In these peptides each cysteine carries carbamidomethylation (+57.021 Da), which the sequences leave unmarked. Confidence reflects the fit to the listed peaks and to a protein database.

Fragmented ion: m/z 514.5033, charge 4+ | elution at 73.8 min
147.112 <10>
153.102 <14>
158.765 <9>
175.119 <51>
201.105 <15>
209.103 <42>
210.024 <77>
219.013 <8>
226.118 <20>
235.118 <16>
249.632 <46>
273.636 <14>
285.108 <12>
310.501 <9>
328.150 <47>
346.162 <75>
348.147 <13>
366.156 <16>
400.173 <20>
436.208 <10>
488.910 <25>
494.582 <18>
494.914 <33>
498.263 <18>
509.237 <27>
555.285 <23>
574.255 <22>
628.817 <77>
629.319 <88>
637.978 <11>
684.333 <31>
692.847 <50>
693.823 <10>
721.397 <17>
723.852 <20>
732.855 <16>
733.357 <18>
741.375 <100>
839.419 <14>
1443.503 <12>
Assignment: AHHPMPQFNRPEVAMHR, firm, 99%
Theoretical neutral mass: 2053.9839 Da; Mass error: +0.1 ppm; Intensity explained: 64%; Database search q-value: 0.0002
Explained peaks:
147.112 <10> "n/a"
153.102 <14> "n/a"
158.765 <9> "n/a"
175.119 <51> "y1"
201.105 <15> "n/a"
209.103 <42> "b2"
210.024 <77> "n/a"
219.013 <8> "n/a"
226.118 <20> "PQ internal"
235.118 <16> "HP internal"
249.632 <46> "n/a"
273.636 <14> "n/a"
285.108 <12> "n/a"
310.501 <9> "n/a"
328.150 <47> "b3-H2O"
346.162 <75> "b3"
348.147 <13> "n/a"
366.156 <16> "HPM internal"
400.173 <20> "n/a"
436.208 <10> "n/a"
488.910 <25> "n/a"
494.582 <18> "y12+++"
494.914 <33> "n/a"
498.263 <18> "y8++"
509.237 <27> "n/a"
555.285 <23> "y9++"
574.255 <22> "b5"
628.817 <77> "y10++"
629.319 <88> "y10++ isotope"
637.978 <11> "n/a"
684.333 <31> "y11-NH3++"
692.847 <50> "y11++"
693.823 <10> "n/a"
721.397 <17> "n/a"
723.852 <20> "n/a"
732.855 <16> "y12-NH3++"
733.357 <18> "y12-NH3++ isotope"
741.375 <100> "y12++"
839.419 <14> "y7"
1443.503 <12> "n/a"

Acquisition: The study's record names Leishmania tarentolae and Trypanosoma cruzi cruzi. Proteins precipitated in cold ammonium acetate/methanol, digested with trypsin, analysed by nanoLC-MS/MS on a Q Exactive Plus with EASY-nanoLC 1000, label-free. Peptides were generated by digestion with trypsin.